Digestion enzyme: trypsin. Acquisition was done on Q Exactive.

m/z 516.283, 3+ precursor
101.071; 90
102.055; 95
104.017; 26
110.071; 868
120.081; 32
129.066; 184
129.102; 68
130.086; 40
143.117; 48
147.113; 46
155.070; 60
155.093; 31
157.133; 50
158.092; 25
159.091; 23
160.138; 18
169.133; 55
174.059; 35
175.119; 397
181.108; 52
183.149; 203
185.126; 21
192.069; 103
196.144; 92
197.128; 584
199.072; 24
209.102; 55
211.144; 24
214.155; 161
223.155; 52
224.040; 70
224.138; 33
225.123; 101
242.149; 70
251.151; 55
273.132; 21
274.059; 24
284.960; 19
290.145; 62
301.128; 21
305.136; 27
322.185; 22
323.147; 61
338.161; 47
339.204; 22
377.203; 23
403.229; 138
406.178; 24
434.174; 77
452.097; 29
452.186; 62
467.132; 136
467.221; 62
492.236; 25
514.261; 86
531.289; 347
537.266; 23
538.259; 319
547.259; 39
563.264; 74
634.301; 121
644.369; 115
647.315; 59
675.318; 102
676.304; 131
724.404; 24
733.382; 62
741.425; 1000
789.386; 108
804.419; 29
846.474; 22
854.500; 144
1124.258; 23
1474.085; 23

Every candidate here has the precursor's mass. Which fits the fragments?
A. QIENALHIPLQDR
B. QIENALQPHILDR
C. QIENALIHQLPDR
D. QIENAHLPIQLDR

The answer is QIENAHLPIQLDR, option D.

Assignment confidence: confident
Fragment matches: 741.425 y6 | 110.071 imm(H) | 175.119 y1 | 531.289 y4 | 538.259 b5-H2O | 183.149 LP-CO internal | 214.155 a2 | 854.500 y7 | 403.229 y3 | 676.304 b6-NH3 | 644.369 y5 | 789.386 b7-NH3 | 675.318 b6-H2O | 225.123 b2-NH3 | 102.055 imm(E) | 101.071 a1 | 514.261 y4-NH3 | 242.149 b2 | 290.145 y2 | 467.221 b4-H2O | 452.186 ENAH internal | 323.147 NAH internal | 209.102 AH internal | 251.151 HL internal | 181.108 AH-CO internal | 223.155 HL-CO internal | 338.161 b6-H2O²⁺ | 224.138 b2-H2O | 158.092 y1-NH3 | 211.144 LP internal | 724.404 y6-NH3 | 339.204 PIQ internal | 322.185 AHL internal